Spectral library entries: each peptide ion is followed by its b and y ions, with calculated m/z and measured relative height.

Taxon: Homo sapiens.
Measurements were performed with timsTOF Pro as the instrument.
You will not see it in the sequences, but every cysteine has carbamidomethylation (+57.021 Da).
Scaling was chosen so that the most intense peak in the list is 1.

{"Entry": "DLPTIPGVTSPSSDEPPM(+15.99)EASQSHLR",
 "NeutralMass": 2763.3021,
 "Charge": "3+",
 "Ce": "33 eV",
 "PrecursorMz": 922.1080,
 "m_z": [326.171,427.219,512.294,540.303,586.280,634.806,694.377,727.385,793.445,892.399,894.493,981.525,986.439,1064.484,1113.011,1268.603],
 "intensity": [0.052,0.505,0.583,0.500,0.573,0.297,0.188,0.281,0.109,0.594,0.047,0.307,0.370,0.484,1.000,0.302],
 "annotation": ["b3","b4","y4","b5","y10^2","y11^2","b7","y6","b8","y16^2","b9","b10","y18^2","y20^2","y21^2","y11"]}

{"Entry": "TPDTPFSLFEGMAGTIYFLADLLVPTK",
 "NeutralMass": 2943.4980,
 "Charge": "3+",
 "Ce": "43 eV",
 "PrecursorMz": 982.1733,
 "m_z": [314.135,345.213,444.282,557.366,659.304,670.450,785.477,856.514,859.420,969.598,1006.488,1116.666,1135.531,1192.552,1279.730,1323.593,1394.630],
 "intensity": [0.594,1.000,0.529,0.406,0.257,0.267,0.257,0.273,0.567,0.492,0.310,0.273,0.230,0.096,0.123,0.428,0.203],
 "annotation": ["b3","y3","y4","y5","b6","y6","y7","y8","b8","y9","b9","y10","b10","b11","y11","b12","b13"]}

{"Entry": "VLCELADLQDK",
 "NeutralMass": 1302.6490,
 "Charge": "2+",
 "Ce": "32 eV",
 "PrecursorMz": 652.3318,
 "m_z": [213.160,262.140,373.190,390.198,502.233,503.282,615.317,618.309,686.354,689.346,801.381,802.430,914.465,931.473,1091.504,1204.588],
 "intensity": [0.198,0.160,0.387,0.424,0.335,0.324,0.134,0.355,0.121,0.588,0.182,1.000,0.205,0.594,0.891,0.123],
 "annotation": ["b2","y2","b3","y3","b4","y4","b5","y5","b6","y6","b7","y7","b8","y8","y9","y10"]}

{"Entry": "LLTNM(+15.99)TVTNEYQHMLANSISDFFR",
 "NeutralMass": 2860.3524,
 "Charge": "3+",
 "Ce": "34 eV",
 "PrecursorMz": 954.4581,
 "m_z": [328.223,469.256,719.351,784.399,789.417,903.432,985.474,995.972],
 "intensity": [0.470,0.508,1.000,0.470,0.280,0.712,0.591,0.455],
 "annotation": ["b3","y3","y12^2","y6","b7","b15^2","y8","b17^2"]}

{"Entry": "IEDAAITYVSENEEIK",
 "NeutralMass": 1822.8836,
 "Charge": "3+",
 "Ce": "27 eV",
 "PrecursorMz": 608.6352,
 "m_z": [424.703,613.319,632.325,791.386,848.400,976.499],
 "intensity": [1.000,0.905,0.394,0.584,0.153,0.649],
 "annotation": ["y7^2","b6","y5","y14^2","y7","b9"]}

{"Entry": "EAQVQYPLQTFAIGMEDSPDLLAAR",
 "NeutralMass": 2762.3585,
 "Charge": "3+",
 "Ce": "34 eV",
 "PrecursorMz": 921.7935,
 "m_z": [201.087,317.193,329.146,378.224,421.740,428.214,430.277,543.361,556.273,609.295,637.806,658.388,694.348,719.336,729.867,755.441,816.389,842.473,853.925,917.954,929.473,957.500,1023.022,1057.531,1086.543,1104.554,1168.583,1217.583,1274.604,1376.684],
 "intensity": [0.717,0.792,0.541,0.679,0.585,0.817,0.491,0.377,0.798,0.692,0.937,0.503,1.000,0.686,0.692,0.717,0.528,0.453,0.559,0.534,0.126,0.541,0.566,0.755,0.113,0.572,0.459,0.308,0.132,0.163],
 "annotation": ["b2","y3","b3","y7^2","y8^2","b4","y4","y5","b5","y11^2","y12^2","y6","y13^2","b6","y14^2","y7","b7","y8","y16^2","y17^2","b8","y9","y19^2","b9","y10","y20^2","y21^2","y11","y12","b12"]}

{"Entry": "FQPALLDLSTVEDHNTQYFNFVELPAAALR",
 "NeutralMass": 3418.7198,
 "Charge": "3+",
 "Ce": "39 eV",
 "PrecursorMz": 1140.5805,
 "m_z": [276.134,444.224,598.367,670.392,785.419,898.503,1200.674,1314.694,1318.161],
 "intensity": [0.351,0.662,0.514,0.378,0.561,0.574,1.000,0.378,0.662],
 "annotation": ["b2","b4","y6","b6","b7","b8","y11","b12","y23^2"]}

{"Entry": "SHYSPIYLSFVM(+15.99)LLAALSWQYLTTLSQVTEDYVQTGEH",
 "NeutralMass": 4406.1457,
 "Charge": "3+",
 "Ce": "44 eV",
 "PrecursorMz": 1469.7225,
 "m_z": [342.141,388.162,443.188,475.194,571.247,572.246,670.315,833.379,948.406,962.008,1005.524,1098.564,1106.524,1162.593,1178.496,1243.079,1244.125,1277.564,1294.647,1351.190,1557.260],
 "intensity": [0.778,0.682,0.748,0.489,0.874,0.096,0.519,0.370,0.311,0.792,0.296,0.415,0.489,0.193,0.593,0.319,0.578,0.289,0.230,0.437,1.000],
 "annotation": ["y3","b3","y4","b4","y5","b5","y6","y7","y8","b17^2","b18^2","b19^2","y19^2","b20^2","y10","y21^2","b21^2","y11","b11","b23^2","y27^2"]}

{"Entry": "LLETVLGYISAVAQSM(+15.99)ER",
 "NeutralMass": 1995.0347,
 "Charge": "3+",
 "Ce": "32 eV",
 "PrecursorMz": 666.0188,
 "m_z": [497.735,556.334,666.288,726.440,737.325,836.393,889.503,994.462,1089.619],
 "intensity": [0.866,0.732,0.834,0.307,1.000,0.339,0.630,0.299,0.630],
 "annotation": ["y9^2","b5","y5","b7","y6","y7","b8","y9","b10"]}

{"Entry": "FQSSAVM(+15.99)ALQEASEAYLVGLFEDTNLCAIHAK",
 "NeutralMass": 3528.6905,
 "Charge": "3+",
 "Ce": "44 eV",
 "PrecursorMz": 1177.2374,
 "m_z": [521.235,620.304,767.339,838.376,982.501],
 "intensity": [0.349,0.524,0.313,1.000,0.416],
 "annotation": ["b5","b6","b7","b8","y17^2"]}

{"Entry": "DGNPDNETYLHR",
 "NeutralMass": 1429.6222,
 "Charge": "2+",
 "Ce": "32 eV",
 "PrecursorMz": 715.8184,
 "m_z": [287.099,312.178,425.262,499.178,588.325,613.221,689.373,742.264,818.416,843.312,932.458,1006.375,1047.485,1144.538,1256.518],
 "intensity": [0.380,0.708,1.000,0.249,0.522,0.317,0.229,0.600,0.424,0.366,0.517,0.210,0.337,0.366,0.224],
 "annotation": ["b3","y2","y3","b5","y4","b6","y5","b7","y6","b8","y7","b9","y8","y9","b11"]}

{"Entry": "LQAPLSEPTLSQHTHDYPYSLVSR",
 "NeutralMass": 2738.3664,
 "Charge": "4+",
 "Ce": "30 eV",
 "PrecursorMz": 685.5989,
 "m_z": [242.150,313.187,411.229,474.303,523.324,561.336,610.356,724.399,737.857,739.398,801.887,821.452,836.451,845.403,901.945,937.499,952.469,959.968,984.515,1000.995,1109.032,1165.574,1214.101,1337.648],
 "intensity": [0.059,0.829,1.000,0.308,0.550,0.284,0.958,0.385,0.917,0.970,0.822,0.692,0.379,0.521,0.550,0.385,0.420,0.539,0.278,0.710,0.112,0.568,0.385,0.290],
 "annotation": ["b2","b3","y7^2","y4","b5","y5","b6","y6","y12^2","b7","y13^2","y7","b8","y14^2","y15^2","b9","y16^2","b17^2","y8","y17^2","y19^2","y20^2","y21^2","y11"]}